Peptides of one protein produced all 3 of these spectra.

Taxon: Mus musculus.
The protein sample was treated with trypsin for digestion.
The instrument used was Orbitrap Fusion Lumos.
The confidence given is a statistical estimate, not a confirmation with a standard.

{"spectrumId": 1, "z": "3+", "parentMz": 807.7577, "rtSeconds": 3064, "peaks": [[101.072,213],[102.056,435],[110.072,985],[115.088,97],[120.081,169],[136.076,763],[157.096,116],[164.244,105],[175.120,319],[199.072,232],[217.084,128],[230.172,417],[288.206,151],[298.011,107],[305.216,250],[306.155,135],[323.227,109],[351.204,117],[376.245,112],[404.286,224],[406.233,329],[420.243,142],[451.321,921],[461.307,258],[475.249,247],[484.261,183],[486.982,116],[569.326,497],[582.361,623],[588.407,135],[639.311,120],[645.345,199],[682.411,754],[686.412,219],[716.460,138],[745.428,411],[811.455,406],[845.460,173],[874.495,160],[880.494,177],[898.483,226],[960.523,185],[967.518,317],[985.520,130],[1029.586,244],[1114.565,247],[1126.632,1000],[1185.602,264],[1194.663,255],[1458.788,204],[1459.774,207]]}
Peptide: [TMTpro]-TYLESSEALYSQYMK[TMTpro] - 99%
Peak labels: 101.07 Imm-Q, 102.06 Imm-E, 136.08 Imm-Y, 199.07 ES-H2O internal, 217.08 ES internal, 305.22 intact tag, 451.32 y1, 569.33 b2, 582.36 y2, 645.35 y8-H2O++, 682.41 b3, 745.43 y3, 811.46 b4, 898.48 b5, 960.52 y5, 967.52 b6-H2O, 985.52 b6, 1114.57 b7, 1185.60 b8

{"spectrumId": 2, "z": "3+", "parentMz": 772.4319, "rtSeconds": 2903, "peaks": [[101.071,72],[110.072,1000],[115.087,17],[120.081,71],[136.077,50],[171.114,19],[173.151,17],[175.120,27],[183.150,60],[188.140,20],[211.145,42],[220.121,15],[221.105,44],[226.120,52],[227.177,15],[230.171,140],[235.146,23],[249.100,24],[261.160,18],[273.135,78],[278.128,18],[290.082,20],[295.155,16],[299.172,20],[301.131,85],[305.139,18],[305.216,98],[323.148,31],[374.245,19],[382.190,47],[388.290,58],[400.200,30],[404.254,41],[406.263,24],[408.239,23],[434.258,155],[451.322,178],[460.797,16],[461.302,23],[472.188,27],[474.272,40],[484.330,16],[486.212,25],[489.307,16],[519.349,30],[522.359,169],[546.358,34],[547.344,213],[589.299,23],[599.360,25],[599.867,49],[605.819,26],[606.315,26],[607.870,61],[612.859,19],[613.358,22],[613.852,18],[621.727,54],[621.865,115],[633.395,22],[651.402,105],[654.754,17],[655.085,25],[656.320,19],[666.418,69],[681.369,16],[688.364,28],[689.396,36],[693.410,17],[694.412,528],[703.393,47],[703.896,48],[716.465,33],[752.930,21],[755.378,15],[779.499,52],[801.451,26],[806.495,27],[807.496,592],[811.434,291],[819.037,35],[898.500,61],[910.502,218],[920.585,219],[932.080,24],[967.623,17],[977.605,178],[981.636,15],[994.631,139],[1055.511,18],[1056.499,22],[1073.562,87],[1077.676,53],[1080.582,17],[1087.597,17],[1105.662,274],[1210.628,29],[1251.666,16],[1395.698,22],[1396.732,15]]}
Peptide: [TMTpro]-ELFLLGQHYVC[Carbamidomethyl]EAK[TMTpro] - 99%
Peak labels: 101.07 Imm-Q, 110.07 Imm-H, 120.08 Imm-F, 136.08 Imm-Y, 171.11 LG internal, 227.18 LL internal, 261.16 LF internal, 273.14 HY-CO internal, 290.08 C[Carbamidomethyl]E internal, 299.17 LGQ internal, 301.13 HY internal, 305.22 intact tag, 323.15 GQH internal, 374.25 LFL internal, 400.20 HYV internal, 406.26 a1, 434.26 b1, 451.32 y1, 486.21 GQHY internal, 519.35 a2, 522.36 y2, 547.34 b2, 605.82 y7++, 606.32 y7++ isotope, 612.86 b8-H2O++, 613.36 b8-H2O++ isotope, 621.87 b8++, 633.40 y3-H2O, 651.40 y3, 666.42 a3, 694.41 b3, 703.39 b9++, 703.90 b9++ isotope, 752.93 b10++, 779.50 a4, 807.50 b4, 811.43 y4, 910.50 y5, 920.59 b5, 977.61 b6, 1073.56 y6, 1105.66 b7, 1210.63 y7, 1395.70 y9

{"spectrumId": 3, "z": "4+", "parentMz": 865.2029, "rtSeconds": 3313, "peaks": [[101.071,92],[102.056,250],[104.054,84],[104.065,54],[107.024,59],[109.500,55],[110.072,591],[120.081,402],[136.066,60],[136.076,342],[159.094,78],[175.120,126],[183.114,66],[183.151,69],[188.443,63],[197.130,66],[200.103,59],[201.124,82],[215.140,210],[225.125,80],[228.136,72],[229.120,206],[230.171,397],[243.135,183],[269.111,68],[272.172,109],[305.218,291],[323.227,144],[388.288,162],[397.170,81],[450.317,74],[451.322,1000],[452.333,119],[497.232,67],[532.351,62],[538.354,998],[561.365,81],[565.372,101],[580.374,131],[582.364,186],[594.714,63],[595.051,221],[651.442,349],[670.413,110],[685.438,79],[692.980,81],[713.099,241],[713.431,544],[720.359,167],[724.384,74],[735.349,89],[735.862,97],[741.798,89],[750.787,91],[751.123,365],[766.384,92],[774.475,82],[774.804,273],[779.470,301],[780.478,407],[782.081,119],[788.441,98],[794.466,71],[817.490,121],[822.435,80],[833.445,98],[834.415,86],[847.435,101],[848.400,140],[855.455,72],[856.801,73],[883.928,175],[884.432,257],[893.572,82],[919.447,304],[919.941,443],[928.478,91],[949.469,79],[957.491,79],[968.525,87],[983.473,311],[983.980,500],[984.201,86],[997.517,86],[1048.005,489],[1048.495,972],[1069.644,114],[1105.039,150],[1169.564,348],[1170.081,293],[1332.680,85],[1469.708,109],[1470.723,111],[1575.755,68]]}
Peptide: [TMTpro]-FIVDYC[Carbamidomethyl]ETHPEAAQEIEVELELSK[TMTpro] - 99%
Peak labels: 101.07 Imm-Q, 102.06 Imm-E, 110.07 Imm-H, 120.08 Imm-F, 136.08 Imm-Y, 305.22 intact tag, 451.32 y1, 538.35 y2, 565.37 b2, 651.44 y3, 735.35 b9++, 779.47 b4, 780.48 y4, 848.40 b11++, 883.93 b12++, 884.43 b12++ isotope, 893.57 y5, 919.45 b13++, 919.94 b13++ isotope, 983.47 b14++, 983.98 b14++ isotope, 1048.01 b15++, 1170.08 y18-NH3++, 1332.68 b8, 1469.71 b9, 1470.72 b9 isotope

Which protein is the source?
KIF-binding protein (Kifbp, Q6ZPU9).

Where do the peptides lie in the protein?
TYLESSEALYSQYMK (156-170), ELFLLGQHYVCEAK (390-403), FIVDYCETHPEAAQEIEVELELSK (574-597).

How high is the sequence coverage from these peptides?
The covered part amounts to 53 of 617 residues (9%).